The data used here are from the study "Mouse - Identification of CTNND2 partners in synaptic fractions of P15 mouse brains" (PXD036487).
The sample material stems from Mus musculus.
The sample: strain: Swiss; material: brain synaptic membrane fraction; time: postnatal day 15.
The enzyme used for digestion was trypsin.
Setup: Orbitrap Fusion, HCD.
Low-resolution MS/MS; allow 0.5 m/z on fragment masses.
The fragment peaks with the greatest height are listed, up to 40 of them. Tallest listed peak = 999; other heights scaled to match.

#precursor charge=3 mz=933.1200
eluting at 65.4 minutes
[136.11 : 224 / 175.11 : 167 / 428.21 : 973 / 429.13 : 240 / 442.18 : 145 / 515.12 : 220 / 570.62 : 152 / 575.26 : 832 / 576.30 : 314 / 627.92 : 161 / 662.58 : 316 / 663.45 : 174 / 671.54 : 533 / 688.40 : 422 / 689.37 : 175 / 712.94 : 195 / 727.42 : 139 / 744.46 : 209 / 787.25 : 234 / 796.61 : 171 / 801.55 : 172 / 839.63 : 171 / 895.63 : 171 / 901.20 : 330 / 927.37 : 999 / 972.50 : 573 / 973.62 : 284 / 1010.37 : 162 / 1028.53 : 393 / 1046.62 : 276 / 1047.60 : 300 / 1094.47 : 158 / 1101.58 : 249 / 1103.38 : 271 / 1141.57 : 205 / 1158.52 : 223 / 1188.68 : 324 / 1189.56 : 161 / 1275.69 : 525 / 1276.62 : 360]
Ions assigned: {"y1": 175.11, "y4": 428.21, "y5": 575.26, "y6": 688.40, "y7": 801.55, "y9": 972.50, "y10": 1101.58, "y11": 1188.68, "y12": 1275.69, "b11": 1158.52, "b11-NH3": 1141.57, "b15-H2O(2+)": 796.61, "b20-H2O(2+)": 1046.62, "p-H2O(3+)": 927.37, "imm(Y)": 136.11, "y4 M+1": 429.13, "y5 M+1": 576.30, "y6 M+1": 689.37, "y9 M+1": 973.62, "y11 M+1": 1189.56, "y12 M+1": 1276.62}
Putative IDs:
  QPSRESTDGSINSYSSEGNLIFPGVR - 0.90
PTMs: none
Elemental formula: C118H185N35O44
Precursor mass error: +2.4 ppm
Matched intensity: 64%
Backbone bonds with an ion: 10 of 25
Protein's organism: Mus musculus
Neutral mass: 2796.338 Da